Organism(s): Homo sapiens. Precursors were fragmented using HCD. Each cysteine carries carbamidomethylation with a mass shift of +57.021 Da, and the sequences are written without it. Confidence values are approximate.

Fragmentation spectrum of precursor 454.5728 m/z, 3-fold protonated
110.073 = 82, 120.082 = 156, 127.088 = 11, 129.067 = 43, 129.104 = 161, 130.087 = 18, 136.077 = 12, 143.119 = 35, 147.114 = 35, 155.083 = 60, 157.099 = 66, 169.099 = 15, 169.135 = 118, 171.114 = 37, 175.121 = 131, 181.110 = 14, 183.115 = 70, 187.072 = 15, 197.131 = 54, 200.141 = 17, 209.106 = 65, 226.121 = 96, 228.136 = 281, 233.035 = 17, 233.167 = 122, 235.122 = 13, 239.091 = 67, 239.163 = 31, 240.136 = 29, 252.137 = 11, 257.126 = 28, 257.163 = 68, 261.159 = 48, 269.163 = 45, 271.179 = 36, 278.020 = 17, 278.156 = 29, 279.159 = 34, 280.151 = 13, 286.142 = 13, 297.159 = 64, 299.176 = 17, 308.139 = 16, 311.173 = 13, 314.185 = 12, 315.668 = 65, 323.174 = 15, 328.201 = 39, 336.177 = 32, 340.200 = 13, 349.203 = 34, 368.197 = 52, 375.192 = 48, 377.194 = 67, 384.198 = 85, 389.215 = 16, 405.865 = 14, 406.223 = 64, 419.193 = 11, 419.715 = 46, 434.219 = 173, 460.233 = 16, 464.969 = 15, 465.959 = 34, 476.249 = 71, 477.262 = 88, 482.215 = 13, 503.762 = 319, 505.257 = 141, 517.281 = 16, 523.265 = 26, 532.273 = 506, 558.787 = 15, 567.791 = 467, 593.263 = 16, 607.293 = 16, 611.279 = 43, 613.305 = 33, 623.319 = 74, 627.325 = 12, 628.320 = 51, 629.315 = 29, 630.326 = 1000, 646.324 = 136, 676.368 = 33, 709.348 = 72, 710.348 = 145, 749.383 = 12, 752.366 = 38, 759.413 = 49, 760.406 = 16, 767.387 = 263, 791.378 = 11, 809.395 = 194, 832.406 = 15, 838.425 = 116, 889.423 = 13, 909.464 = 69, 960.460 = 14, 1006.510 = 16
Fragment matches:
ion	m/z
y1 +R	175.121
y4 +VSD	476.249
y6 +PG	630.326
y6 2+	315.668
y7 +H	767.387
y7 2+	384.198
y8 +A	838.425
y8 2+	419.715
y9 +A	909.464
y10 +P	1006.510
y10 2+	503.762
y11 2+ +G	532.273
y12 2+ +A	567.791
b2 +AG	129.067
b3 +V	228.136
b4 +A	299.176
y6-NH3	613.305
y7-H2O	749.383
y7-H2O 2+	375.192
y11-H2O 2+	523.265
y12-H2O 2+	558.787
a3	200.141
a4	271.179
internal GP-CO	127.088
internal GV-CO	129.104
internal VA-CO	143.119
internal GP	155.083
internal GV	157.099
internal PA	169.099
internal VA	171.114
internal AH-CO	181.110
internal AH	209.106
internal AGP	226.121
internal HP	235.122
internal PAA	240.136
internal AGPA	297.159
internal PAAH	377.194
imm. H	110.073
Top candidate: AGVAGPAAHPGVSDR, 99%
PTMs: none; Chemical formula: C57H92N20O19; Mass error: +8.7 ppm; Bonds covered: 10 of 14; From protein: Glucoside xylosyltransferase 1 (GXYLT1, Q4G148); Taxon: Homo sapiens